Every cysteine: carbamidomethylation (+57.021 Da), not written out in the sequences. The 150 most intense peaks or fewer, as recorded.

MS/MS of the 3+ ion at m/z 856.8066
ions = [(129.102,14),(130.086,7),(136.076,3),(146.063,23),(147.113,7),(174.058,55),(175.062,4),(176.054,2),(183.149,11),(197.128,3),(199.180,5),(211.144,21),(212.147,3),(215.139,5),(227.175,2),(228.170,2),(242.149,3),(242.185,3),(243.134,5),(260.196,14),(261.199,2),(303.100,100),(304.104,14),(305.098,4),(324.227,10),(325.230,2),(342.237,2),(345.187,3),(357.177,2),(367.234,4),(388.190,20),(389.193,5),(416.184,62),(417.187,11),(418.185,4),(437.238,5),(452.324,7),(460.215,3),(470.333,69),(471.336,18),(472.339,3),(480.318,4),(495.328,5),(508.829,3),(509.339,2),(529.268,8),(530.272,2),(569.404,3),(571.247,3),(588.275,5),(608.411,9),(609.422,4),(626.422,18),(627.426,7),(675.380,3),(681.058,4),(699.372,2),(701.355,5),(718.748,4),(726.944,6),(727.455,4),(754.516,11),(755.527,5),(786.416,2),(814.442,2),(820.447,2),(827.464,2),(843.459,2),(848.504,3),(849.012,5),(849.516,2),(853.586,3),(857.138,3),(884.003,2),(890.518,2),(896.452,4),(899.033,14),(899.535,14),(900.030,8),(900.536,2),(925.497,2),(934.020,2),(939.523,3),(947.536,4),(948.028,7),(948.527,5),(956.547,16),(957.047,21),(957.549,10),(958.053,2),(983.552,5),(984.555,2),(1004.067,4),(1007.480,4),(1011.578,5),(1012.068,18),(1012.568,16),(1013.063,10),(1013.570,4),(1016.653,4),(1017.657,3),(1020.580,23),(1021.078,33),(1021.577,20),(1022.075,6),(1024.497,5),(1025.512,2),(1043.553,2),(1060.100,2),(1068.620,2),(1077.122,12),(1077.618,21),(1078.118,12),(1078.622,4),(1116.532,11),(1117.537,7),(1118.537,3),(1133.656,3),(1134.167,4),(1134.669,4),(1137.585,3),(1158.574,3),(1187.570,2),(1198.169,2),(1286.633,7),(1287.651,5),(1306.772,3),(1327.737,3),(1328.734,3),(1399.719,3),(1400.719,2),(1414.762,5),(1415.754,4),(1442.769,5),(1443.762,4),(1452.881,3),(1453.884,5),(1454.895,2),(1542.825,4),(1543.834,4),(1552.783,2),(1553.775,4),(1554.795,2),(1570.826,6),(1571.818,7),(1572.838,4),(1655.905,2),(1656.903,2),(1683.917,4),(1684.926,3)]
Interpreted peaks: y1 (147.113), y2 (260.196), y4 (470.333), y5 (569.404), y6 (626.422), y7 (754.516), y8 (853.586), y9 (1016.653), y9++ (508.829), y13 (1452.881), y13++ (726.944), y15++ (848.504), y16++ (899.033), y17++ (956.547), y18++ (1020.580), y19++ (1077.122), y20++ (1133.656), b1 (174.058), b2 (303.100), b3 (416.184), b4 (529.268), b9 (1116.532), y1-H2O (129.102), y1-NH3 (130.086), y2-H2O (242.185), y4-H2O (452.324), y16-NH3++ (890.518), y17-H2O++ (947.536), y17-NH3++ (948.028), y18-H2O++ (1011.578), y18-NH3++ (1012.068), a1 (146.063), a3 (388.190), int(PL-CO) (183.149), int(VP) (197.128), int(LI-CO) (199.180), int(PL) (211.144), int(EL-CO) (215.139), int(LI) (227.175), int(VK) (228.170), int(IQ) (242.149), int(EL) (243.134), int(PLI) (324.227), int(TSR) (345.187), int(IQD) (357.177), int(GVPL) (367.234), int(PPLE) (437.238), int(DTSR) (460.215), int(PPLEYV) (699.372), imm(Y) (136.076), b1 iso1 (175.062), int(PL) iso1 (212.147), y2 iso1 (261.199), b2 iso1 (304.104), int(PLI) iso1 (325.230), a3 iso1 (389.193), b3 iso1 (417.187), y4 iso1 (471.336), y4 iso2 (472.339), b4 iso1 (530.272), y6 iso1 (627.426), y15++ iso1 (849.012), y15++ iso2 (849.516), y16++ iso1 (899.535), y16++ iso2 (900.030), y16++ iso3 (900.536), y17-NH3++ iso1 (948.527), y17++ iso1 (957.047), y17++ iso2 (957.549), y17++ iso3 (958.053), y18-NH3++ iso1 (1012.568), y18-NH3++ iso2 (1013.063), y18-NH3++ iso3 (1013.570), y9 iso1 (1017.657), y18++ iso1 (1021.078), y18++ iso2 (1021.577), y18++ iso3 (1022.075), y19++ iso1 (1077.618), y19++ iso2 (1078.118), y19++ iso3 (1078.622), b9 iso1 (1117.537), b9 iso2 (1118.537), y20++ iso1 (1134.167), y20++ iso2 (1134.669), y13 iso1 (1453.884), y13 iso2 (1454.895)
Ranked matches:
1. (ac)-MELIQDTSRPPLEYVKGVPLIK (99%)
Mods: acetylation on the N-terminus
Formula: C117H194N28O34S
Share of listed intensity explained: 81%
Cleavages seen: 16 of 21

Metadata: Taxon: Homo sapiens. Digest: trypsin. How were the ions fragmented? By HCD.